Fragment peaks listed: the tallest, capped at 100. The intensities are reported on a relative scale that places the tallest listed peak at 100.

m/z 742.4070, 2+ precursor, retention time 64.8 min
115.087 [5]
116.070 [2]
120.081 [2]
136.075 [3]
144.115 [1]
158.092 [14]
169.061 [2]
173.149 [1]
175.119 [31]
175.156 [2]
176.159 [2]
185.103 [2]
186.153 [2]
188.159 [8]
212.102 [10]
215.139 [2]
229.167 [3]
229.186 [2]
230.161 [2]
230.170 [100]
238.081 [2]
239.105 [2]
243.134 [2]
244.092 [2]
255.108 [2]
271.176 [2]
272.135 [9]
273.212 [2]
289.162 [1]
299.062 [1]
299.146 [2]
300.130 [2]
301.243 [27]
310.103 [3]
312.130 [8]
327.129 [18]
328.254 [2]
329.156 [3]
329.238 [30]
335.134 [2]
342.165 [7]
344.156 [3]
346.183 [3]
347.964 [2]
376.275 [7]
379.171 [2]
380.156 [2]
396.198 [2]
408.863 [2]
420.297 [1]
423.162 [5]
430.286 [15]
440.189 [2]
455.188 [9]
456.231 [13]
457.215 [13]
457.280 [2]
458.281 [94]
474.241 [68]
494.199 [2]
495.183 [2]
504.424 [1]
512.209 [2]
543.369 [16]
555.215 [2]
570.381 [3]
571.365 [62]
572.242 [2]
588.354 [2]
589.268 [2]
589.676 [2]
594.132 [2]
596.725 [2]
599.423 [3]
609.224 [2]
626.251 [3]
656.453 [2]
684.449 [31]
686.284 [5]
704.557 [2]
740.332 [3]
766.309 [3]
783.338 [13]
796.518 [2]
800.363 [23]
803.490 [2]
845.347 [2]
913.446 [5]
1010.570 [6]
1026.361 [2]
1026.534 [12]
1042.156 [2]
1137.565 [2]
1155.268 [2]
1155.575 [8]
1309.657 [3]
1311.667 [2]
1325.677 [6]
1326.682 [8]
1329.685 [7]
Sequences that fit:
1) (+229.16)-VEIIPNDQGNR (prob. 99%)
Modified residues: a TMT 6/10/11-plex tag on the N-terminus
Monoisotopic mass: 1482.7993 Da
Share of listed intensity explained: 80%
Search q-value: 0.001
Neutral mass: 1482.799 Da
Residues whose order the peaks leave open: P5-N6
Identified fragments: 158.092 y1-NH3; 175.119 y1; 212.102 int PN; 215.139 int EI-CO; 230.170 intact tag; 243.134 int EI; 244.092 int DQ; 272.135 y2-NH3; 289.162 y2; 300.130 int QGN; 301.243 a1; 327.129 int PND; 329.156 y3-NH3; 329.238 b1; 346.183 y3; 430.286 a2; 455.188 int PNDQ; 456.231 y4-H2O; 457.215 y4-NH3; 458.281 b2; 474.241 y4; 512.209 int PNDQG; 543.369 a3; 571.365 b3; 572.242 y5-NH3; 589.268 y5; 626.251 int PNDQGN; 656.453 a4; 684.449 b4; 686.284 y6-NH3; 783.338 y7-NH3; 800.363 y7; 913.446 y8; 1010.570 b7; 1026.534 y9; 1137.565 y10-H2O; 1155.575 y10

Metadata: Proteins were cut into peptides with trypsin. MS instrument: Q Exactive | fragmentation: HCD.